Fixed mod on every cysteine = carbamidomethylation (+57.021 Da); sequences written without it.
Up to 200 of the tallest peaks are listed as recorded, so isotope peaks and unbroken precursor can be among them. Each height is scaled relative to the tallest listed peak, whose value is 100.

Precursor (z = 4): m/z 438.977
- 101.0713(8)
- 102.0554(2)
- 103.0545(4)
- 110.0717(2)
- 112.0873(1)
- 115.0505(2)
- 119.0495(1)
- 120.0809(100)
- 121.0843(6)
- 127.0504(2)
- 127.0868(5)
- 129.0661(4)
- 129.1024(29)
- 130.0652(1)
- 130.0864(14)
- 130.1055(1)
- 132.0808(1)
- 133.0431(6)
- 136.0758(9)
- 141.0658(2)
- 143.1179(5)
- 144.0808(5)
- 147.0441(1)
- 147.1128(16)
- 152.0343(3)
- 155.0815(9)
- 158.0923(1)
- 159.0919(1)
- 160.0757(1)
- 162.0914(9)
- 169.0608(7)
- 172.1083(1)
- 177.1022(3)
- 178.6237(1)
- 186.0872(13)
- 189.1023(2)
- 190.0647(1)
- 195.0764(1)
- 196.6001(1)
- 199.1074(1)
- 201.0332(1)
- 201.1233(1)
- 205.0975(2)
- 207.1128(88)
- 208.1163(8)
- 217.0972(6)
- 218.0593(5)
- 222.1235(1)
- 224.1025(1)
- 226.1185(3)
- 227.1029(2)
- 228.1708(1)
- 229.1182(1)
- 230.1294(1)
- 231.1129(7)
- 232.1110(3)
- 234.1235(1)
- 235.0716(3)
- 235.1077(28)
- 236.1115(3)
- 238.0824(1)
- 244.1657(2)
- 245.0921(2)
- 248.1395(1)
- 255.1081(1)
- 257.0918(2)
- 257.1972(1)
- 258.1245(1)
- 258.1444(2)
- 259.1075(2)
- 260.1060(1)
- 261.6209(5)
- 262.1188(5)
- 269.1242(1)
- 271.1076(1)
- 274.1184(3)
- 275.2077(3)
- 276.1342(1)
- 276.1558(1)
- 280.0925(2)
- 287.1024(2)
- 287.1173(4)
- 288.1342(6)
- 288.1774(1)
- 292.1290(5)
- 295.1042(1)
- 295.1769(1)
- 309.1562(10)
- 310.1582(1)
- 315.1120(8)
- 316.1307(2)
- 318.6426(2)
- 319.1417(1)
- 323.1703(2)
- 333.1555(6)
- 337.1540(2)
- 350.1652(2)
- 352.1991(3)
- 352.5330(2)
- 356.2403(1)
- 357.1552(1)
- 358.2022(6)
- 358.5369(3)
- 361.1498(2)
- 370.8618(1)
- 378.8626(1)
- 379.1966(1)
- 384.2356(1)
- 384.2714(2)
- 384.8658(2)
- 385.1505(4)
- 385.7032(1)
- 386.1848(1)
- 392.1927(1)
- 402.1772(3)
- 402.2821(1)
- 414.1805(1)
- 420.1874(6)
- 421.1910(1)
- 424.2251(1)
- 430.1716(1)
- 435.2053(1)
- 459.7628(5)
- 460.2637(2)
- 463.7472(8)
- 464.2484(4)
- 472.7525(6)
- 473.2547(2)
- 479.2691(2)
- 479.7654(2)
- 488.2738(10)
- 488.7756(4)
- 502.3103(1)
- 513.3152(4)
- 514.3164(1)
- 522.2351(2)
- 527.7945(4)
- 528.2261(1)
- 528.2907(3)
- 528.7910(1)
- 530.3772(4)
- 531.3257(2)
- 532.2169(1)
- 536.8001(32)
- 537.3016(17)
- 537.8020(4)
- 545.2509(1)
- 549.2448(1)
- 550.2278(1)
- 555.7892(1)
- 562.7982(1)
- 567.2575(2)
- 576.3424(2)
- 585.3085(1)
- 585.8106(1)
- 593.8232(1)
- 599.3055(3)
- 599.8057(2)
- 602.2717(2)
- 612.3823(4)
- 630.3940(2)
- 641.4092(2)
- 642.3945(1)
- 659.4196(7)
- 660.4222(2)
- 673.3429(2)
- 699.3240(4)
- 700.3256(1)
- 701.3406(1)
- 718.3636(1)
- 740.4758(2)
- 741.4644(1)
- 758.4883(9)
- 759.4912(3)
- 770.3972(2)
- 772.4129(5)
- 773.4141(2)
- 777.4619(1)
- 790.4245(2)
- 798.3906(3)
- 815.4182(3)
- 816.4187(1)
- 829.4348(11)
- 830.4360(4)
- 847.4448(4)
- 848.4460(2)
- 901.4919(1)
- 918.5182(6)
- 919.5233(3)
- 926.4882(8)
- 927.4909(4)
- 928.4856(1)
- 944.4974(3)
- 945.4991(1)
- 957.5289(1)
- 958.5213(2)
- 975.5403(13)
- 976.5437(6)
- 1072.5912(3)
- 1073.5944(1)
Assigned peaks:
Imm-Q: 101.0713
Imm-E: 102.0554
Imm-R-NH3: 112.0873
Imm-F: 120.0809
Imm-F isotope: 121.0843
PG-CO internal: 127.0868
y1-H2O: 129.1024
y1-NH3: 130.0864
y1-H2O isotope: 130.1055
Imm-C(cam): 133.0431
y1: 147.1128
PG internal: 155.0815
GQ-CO internal: 158.0923
FG-CO internal: 177.1022
GQ internal: 186.0872
GC-CO internal: 190.0647
VE-CO internal: 201.1233
FG internal: 205.0975
a2: 207.1128
a2 isotope: 208.1163
b2-H2O: 217.0972
GC internal: 218.0593
VK internal: 228.1708
VE internal: 229.1182
CV-CO internal: 232.1110
FN-CO internal: 234.1235
b2: 235.1077
b2 isotope: 236.1115
QF-CO internal: 248.1395
y2-H2O: 257.1972
CV internal: 260.1060
FN internal: 262.1188
NPG internal: 269.1242
b3-H2O: 274.1184
y2: 275.2077
QF internal: 276.1342
b3: 292.1290
PGC internal: 315.1120
FGQ internal: 333.1555
y9(3+): 358.2022
y9(3+) isotope: 358.5369
RVK internal: 384.2714
a4: 392.1927
b4-H2O: 402.1772
PGCV internal: 414.1805
b4: 420.1874
b4 isotope: 421.1910
y7(2+): 459.7628
y7(2+) isotope: 460.2637
y8-H2O(2+): 479.2691
y8(2+): 488.2738
y8(2+) isotope: 488.7756
ERVK internal: 513.3152
ERVK internal isotope: 514.3164
y9-H2O(2+): 527.7945
y4: 530.3772
y9(2+): 536.8001
y9(2+) isotope: 537.3016
y9(2+) 2nd isotope: 537.8020
CVER internal: 545.2509
b5-H2O: 549.2448
b5-NH3: 550.2278
b5: 567.2575
y10-NH3(2+): 585.3085
y10-NH3(2+) isotope: 585.8106
y10(2+): 593.8232
y5-H2O: 641.4092
y5-NH3: 642.3945
y5: 659.4196
y5 isotope: 660.4222
PGCVER internal: 699.3240
PGCVER internal isotope: 700.3256
y6-H2O: 740.4758
y6-NH3: 741.4644
y6: 758.4883
y6 isotope: 759.4912
y7-NH3: 901.4919
y7: 918.5182
y7 isotope: 919.5233
y8-H2O: 957.5289
y8-NH3: 958.5213
y8: 975.5403
y8 isotope: 976.5437
y9: 1072.5912
y9 isotope: 1073.5944
Sequence: SFGQFNPGCVERVKK, firm, 99%
PTMs: only the fixed ones
Molecular formula: C77H121N23O22S
Bonds covered: 12 of 14
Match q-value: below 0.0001
Measured neutral mass: 1751.879 Da

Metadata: Organism(s): Mus musculus. Sample details: fraction: SAX fraction pH 11. The proteins underwent trypsin digestion. Fragment ions were generated by HCD.